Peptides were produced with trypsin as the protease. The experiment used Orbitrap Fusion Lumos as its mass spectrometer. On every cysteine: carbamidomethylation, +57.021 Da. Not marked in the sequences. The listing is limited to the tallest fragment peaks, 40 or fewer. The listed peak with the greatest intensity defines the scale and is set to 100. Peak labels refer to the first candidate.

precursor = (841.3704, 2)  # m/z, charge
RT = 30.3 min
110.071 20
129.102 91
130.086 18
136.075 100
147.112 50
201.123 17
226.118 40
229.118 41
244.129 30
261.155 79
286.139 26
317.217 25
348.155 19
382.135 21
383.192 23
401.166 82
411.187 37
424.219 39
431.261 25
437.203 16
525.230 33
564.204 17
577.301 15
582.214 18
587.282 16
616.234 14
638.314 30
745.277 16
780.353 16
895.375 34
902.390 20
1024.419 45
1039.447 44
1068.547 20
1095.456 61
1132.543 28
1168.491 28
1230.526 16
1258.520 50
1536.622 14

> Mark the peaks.
| m/z | ion |
|---|---|
| 147.11 | y1 |
| 261.16 | y2 |
| 424.22 | y3 |
| 587.28 | y4 |
| 902.39 | y7 |
| 1039.45 | y8 |
| 1168.49 | y9 |
| 286.14 | b3 |
| 401.17 | b4 |
| 780.35 | b7 |
| 895.38 | b8 |
| 1024.42 | b9 |
| 1095.46 | b10 |
| 1258.52 | b11 |
| 129.10 | y1-H2O |
| 130.09 | y1-NH3 |
| 244.13 | y2-NH3 |
| 1230.53 | a11 |
| 201.12 | internal DI-CO |
| 229.12 | internal DI |
| 382.14 | internal EHD |
| 110.07 | Imm-H |
| 136.08 | Imm-Y |

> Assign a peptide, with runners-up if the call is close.
GDIDIEHDEAYYNK
Match probability: 99%

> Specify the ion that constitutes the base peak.
You are looking at Imm-Y at m/z 136.075, which corresponds to the immonium ion of tyrosine.

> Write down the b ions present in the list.
b3, b4, b7, b8, b9, b10 and b11.